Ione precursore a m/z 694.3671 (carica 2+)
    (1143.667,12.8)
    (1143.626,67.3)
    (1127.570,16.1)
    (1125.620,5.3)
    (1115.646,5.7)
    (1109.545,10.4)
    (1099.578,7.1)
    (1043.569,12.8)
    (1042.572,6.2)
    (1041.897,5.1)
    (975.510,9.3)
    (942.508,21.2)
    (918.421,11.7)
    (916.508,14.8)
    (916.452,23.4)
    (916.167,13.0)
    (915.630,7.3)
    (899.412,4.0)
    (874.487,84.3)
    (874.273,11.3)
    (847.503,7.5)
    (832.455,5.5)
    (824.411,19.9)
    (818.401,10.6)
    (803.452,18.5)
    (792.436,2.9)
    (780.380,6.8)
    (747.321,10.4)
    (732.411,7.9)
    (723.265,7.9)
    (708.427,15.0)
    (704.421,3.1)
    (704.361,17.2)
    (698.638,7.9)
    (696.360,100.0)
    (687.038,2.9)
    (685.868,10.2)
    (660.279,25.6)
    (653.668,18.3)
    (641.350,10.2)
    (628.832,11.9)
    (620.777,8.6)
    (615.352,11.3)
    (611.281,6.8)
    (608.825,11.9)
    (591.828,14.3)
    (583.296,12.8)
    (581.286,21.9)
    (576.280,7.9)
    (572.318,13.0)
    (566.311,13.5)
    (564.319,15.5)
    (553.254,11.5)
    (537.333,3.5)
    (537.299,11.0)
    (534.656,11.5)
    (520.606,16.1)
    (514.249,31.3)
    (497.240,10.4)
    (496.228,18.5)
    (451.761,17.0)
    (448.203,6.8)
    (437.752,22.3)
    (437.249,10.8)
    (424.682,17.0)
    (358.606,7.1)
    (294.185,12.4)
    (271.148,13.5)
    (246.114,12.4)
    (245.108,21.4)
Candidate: GPRPGVPAAAPATPE (prob. 85%); alternatively another sequence or form (prob. 15%)
Calculated monoisotopic mass: 1386.7256 Da; Mass error: -4.3 ppm; Backbone bonds with an ion: 6 of 14; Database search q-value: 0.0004; Source protein: Translation initiation factor IF-2 (infB, Q9AC25); Measured neutral mass: 1386.720 Da; Termini: one end was not made by the enzyme
Interpreted peaks: 874.487 [b10] | 1143.626 [b13] | 514.249 [y5] | 437.752 [b10++] | 824.411 [y9] | 803.452 [b9] | 564.319 [b6] | 572.318 [b13++] | 608.825 [y13-NH3++] | 732.411 [b8] | 1042.572 [b12] | 1125.620 [b13-H2O] | 704.421 [a8]

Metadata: The sample under study is from Caulobacter vibrioides NA1000. Experimental condition: strain: NA1000; medium: PYE. The peptides result from digestion with trypsin. Mass spectrometer used: timsTOF Pro.